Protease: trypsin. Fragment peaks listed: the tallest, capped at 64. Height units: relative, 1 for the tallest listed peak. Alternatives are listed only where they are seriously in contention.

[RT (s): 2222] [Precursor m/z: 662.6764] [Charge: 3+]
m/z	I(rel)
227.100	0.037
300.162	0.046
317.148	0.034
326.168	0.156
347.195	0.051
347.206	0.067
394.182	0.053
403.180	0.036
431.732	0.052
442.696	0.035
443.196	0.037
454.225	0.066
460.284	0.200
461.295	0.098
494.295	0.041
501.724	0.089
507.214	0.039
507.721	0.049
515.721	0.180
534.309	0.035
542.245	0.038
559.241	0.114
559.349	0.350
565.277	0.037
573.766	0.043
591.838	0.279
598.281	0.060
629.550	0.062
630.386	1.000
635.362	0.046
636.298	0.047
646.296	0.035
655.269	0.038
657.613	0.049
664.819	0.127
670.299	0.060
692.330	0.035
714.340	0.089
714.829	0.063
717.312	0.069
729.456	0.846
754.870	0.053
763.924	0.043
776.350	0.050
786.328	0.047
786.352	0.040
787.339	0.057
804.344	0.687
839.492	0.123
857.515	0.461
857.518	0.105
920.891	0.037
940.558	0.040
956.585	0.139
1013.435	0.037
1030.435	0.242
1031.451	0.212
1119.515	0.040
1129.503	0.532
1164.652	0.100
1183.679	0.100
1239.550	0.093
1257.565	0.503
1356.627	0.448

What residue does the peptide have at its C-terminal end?
Residue: arginine (R).

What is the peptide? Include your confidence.
RTEGDTGSPEVQVAVLTAR (0.99)

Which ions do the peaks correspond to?
630.39 -> y6, 729.46 -> y7, 804.34 -> b8, 1129.50 -> b11, 1257.57 -> b12, 1356.63 -> b13, 559.35 -> y5, 591.84 -> y11^2+, 1030.44 -> b10, 460.28 -> y4, 515.72 -> b10^2+, 326.17 -> internal PEV, 956.59 -> y9, 839.49 -> y8-H2O, 559.24 -> b5, 857.52 -> y8, 1164.65 -> y11-H2O, 1239.55 -> b12-H2O, 714.34 -> b14^2+, 717.31 -> b7, 347.21 -> y3, 454.23 -> internal PEVQ, 670.30 -> b13-NH3^2+, 754.87 -> b15-H2O^2+, 776.35 -> a8, 786.33 -> b8-H2O, 635.36 -> y12^2+, 507.21 -> b10-NH3^2+, 227.10 -> internal PE, 443.20 -> b9-NH3^2+ 13C, 442.70 -> b9-NH3^2+, 534.31 -> y10-H2O^2+

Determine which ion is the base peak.
The ion y6 gives the peak at m/z 630.386; it corresponds to the last 6 residues (AVLTAR), charge 1+.